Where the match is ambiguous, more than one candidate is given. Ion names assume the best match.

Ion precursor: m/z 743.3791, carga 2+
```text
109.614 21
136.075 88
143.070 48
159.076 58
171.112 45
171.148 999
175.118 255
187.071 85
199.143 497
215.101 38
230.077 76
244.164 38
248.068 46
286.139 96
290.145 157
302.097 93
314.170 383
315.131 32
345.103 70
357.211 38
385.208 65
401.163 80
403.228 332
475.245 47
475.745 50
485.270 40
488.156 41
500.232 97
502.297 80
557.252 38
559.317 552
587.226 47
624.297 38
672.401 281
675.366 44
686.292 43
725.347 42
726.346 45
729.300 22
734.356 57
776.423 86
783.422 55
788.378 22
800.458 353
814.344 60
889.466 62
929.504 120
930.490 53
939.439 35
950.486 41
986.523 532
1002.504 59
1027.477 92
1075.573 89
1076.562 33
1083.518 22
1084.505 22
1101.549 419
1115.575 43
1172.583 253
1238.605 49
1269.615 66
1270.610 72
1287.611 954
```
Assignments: a2 (171.148), y12 (1287.611), y5 (559.317), y9 (986.523), b2 (199.143), y10 (1101.549), b3 (314.170), y7 (800.458), y3 (403.228), y6 (672.401), y1 (175.118), y11 (1172.583), y2 (290.145), y8 (929.504), b5 (500.232), internal VDA (286.139), internal DAD (302.097), internal DA (187.071), internal VDAD (401.163), y4 (502.297), b4 (385.208), internal DA-CO (159.076), internal LG (171.112), b7 (686.292), y4-NH3 (485.270), internal VD (215.101), b6 (557.252), a4 (357.211), internal GEQ (315.131), b11 (1083.518)
Proposed peptide: VVDADGEQLGVIDR - 0.99
PTMs: none
Chemical formula: C62H104N18O24
Theoretical neutral mass: 1484.7471 Da
Backbone bonds with an ion: 12 of 13
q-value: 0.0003
Precursor neutral mass: 1484.744 Da

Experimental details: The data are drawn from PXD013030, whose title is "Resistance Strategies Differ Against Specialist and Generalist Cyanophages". Sample details: organism: Synechococcus; treatment: cyanophage infection. The digest was prepared with trypsin. MS2 spectra: HCD, acquired on Q Exactive.